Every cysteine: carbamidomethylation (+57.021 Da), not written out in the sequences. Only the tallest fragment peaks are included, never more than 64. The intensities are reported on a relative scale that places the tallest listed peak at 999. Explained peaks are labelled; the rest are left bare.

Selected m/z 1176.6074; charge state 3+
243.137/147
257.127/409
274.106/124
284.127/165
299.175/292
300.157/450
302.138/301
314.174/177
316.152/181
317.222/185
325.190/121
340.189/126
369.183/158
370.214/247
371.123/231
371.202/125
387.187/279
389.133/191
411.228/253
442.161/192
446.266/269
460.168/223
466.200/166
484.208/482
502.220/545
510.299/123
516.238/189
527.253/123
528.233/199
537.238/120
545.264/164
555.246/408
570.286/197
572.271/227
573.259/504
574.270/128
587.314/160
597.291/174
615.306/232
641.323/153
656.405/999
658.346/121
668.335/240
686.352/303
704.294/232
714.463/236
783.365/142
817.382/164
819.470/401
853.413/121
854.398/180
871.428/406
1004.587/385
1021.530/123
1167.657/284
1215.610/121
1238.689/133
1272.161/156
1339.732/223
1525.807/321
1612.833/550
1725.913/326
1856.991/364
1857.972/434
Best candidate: not identified
Measured neutral mass: 3526.800 Da

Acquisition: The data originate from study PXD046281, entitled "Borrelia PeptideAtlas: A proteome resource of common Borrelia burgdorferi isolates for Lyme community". Sample origin: Borreliella burgdorferi. The sample: strain: B31; time: stationary phase; method: Q Exactive.